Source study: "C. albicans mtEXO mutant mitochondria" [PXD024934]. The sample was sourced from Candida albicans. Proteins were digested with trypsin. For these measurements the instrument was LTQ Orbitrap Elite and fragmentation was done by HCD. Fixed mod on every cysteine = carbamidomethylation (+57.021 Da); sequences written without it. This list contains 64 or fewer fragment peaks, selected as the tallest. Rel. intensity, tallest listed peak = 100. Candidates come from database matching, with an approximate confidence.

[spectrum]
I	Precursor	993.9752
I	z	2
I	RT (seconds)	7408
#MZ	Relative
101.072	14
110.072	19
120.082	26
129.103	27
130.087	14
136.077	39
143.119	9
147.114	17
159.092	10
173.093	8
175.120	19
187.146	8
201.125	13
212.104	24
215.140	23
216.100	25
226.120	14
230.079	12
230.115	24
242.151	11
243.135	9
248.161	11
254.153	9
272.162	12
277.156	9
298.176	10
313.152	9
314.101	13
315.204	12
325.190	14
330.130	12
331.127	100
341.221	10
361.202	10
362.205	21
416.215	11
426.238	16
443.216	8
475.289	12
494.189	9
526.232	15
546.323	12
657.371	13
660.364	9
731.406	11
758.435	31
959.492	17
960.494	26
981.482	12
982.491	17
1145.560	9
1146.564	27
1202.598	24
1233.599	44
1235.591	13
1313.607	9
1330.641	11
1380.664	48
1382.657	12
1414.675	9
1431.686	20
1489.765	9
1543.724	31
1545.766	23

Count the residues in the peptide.
Peptide length = 17 residues.

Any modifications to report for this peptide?
None to report.

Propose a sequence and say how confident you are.
TNDIYFSGESDGINIWR - fairly confident

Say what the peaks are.
120.082 is imm F, 136.077 is imm Y, 159.092 is imm W, 175.120 is y1, 216.100 is b2, 230.079 is internal ND, 277.156 is internal IY, 314.101 is b3-NH3, 331.127 is b3, 341.221 is internal INI, 361.202 is y2, 758.435 is y6, 960.494 is y8, 1146.564 is y10, 1233.599 is y11, 1380.664 is y12, 1543.724 is y13
Probable co-eluting peptide: ATGLTLTQGWNNANALNTK [z=2] - 147.114 is y1, 173.093 is b2, 230.115 is b3, 248.161 is y2, 362.205 is y3, 475.289 is y4, 731.406 is y7, 959.492 is y9, 1202.598 is y11